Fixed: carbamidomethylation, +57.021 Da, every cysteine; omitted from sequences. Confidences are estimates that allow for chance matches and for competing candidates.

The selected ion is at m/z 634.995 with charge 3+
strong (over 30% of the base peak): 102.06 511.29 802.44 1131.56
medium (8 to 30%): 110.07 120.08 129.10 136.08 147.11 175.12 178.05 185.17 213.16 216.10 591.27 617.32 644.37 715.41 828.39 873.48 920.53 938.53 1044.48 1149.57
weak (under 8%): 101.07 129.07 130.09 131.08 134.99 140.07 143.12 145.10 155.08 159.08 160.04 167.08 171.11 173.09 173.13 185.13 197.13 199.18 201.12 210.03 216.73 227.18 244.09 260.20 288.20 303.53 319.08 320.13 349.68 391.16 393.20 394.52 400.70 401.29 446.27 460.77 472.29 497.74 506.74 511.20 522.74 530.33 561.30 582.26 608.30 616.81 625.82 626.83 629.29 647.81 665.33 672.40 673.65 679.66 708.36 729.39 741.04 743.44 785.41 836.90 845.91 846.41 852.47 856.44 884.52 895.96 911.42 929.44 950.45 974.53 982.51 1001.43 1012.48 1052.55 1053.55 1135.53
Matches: {"LVEEHGYTTASANELLR": "secure, 99%"}
Calculated monoisotopic mass: 1901.9483 Da
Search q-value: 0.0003
Precursor neutral mass: 1901.963 Da
Order not fixed by the main ion series: L1-V2, E3-H5
Annotation:
102.06 imm(E)
110.07 imm(H)
136.08 imm(Y)
175.12 y1
185.17 a2
213.16 b2
288.20 y2
401.29 y3
506.74 b9-18^2
530.33 y4
608.30 b5
644.37 y5
665.33 b6
715.41 y6
785.41 y7-17
802.44 y7
828.39 b7
836.90 y15-18^2
845.91 y15^2
846.41 y15^2 M+1
873.48 y8
929.44 b8
974.53 y9
1012.48 b9-18

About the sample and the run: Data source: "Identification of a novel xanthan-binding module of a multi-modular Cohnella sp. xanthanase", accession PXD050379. The sample was taken from Cohnella sp. Conditions of this sample: strain: 56 VKM B-36720; genome: JAZDQE000000000; material: culture supernatant (secretome); extract: in-gel tryptic digest. Cleavage enzyme: trypsin. How were the spectra acquired? On Q Exactive HF, using HCD.